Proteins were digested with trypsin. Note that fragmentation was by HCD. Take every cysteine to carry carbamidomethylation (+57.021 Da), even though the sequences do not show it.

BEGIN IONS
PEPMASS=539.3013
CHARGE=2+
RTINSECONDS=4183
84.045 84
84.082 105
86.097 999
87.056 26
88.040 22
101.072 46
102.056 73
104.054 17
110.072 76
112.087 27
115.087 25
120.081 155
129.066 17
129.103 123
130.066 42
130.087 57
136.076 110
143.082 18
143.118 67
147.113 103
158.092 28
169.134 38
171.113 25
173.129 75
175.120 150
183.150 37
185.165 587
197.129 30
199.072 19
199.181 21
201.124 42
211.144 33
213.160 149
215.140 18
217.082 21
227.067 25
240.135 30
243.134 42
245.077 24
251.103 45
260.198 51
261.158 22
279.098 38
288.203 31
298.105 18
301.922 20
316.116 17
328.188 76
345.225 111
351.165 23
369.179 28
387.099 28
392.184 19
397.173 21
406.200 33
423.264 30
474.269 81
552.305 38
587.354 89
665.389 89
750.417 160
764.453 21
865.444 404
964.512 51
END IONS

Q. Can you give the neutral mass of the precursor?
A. Result 1076.588 Da; calc: (m/z − 1.00728) × 2.

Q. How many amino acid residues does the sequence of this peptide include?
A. Number of residues: 9.

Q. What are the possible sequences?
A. LVDYLEGIR
Posterior probability: 99%

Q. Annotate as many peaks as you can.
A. imm L/I at 86.097, a2 at 185.165, y7 at 865.444, y6 at 750.417, y1 at 175.120, b2 at 213.160, y3 at 345.225, imm Y at 136.076, y5 at 587.354, imm E-H2O at 84.045, y4 at 474.269, b3 at 328.188, imm E at 102.056, GI-CO internal at 143.118, y8 at 964.512, DY-CO internal at 251.103, LE internal at 243.134, DY internal at 279.098, YLE internal at 406.200, y2 at 288.203, y1-NH3 at 158.092, imm R-NH3 at 112.087, GI internal at 171.113, imm D at 88.040, DYL internal at 392.184, LE-CO internal at 215.140
Likely co-fragmented peptide: EDAVLEYLK, 2+, precursor 540.28. Ions: y1 at 147.113, b2 at 245.077, y2 at 260.198, b3 at 316.116, y3 at 423.264, y4 at 552.305, y5 at 665.389, y6 at 764.453